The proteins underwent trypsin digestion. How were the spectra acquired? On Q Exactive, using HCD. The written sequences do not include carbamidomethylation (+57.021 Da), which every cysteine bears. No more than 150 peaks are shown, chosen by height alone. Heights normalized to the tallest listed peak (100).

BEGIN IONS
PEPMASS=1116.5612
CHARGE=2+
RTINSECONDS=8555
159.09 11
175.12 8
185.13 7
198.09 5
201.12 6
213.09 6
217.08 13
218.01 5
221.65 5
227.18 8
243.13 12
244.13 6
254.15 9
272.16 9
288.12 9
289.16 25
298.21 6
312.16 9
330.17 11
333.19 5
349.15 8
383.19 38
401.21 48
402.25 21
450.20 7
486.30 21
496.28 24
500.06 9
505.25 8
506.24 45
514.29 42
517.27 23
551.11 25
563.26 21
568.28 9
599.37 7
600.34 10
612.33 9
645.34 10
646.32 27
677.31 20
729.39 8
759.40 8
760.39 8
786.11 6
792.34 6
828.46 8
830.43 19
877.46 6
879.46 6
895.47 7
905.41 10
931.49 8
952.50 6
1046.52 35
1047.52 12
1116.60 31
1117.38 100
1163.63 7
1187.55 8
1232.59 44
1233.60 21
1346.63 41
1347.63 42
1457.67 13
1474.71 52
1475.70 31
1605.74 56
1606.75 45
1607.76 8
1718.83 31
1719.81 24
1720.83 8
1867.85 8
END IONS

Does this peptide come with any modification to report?
None.

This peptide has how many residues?
Its length is 19 residues.

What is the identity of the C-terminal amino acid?
Residue: arginine (R).

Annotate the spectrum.
175.12 -> y(1), 289.16 -> y(2), 402.25 -> y(3), 517.27 -> y(4), 646.32 -> y(5), 759.40 -> y(6), 830.43 -> y(7), 931.49 -> y(8), 1046.52 -> y(9), 1232.59 -> y(10), 1346.63 -> y(11), 1474.71 -> y(12), 1605.74 -> y(13), 1718.83 -> y(14), 185.13 -> b(2), 272.16 -> b(3), 401.21 -> b(4), 514.29 -> b(5), 1457.67 -> y(12)-NH3, 254.15 -> b(3)-H2O, 383.19 -> b(4)-H2O, 496.28 -> b(5)-H2O, 486.30 -> a(5), 217.08 -> int. SE, 227.18 -> int. IL, 243.13 -> int. EI, 288.12 -> int. ASE, 312.16 -> int. SEI-H2O, 330.17 -> int. SEI, 159.09 -> imm. W, 1047.52 -> y(9) M+1, 1347.63 -> y(11) M+1, 1475.70 -> y(12) M+1, 1606.75 -> y(13) M+1, 1607.76 -> y(13) M+2

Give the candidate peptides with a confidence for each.
LASEILMQNWDTALEDLNR, very strong

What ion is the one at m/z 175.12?
The peak at m/z 175.12 is the ion y(1), which here means the last residue (R), charge 1+.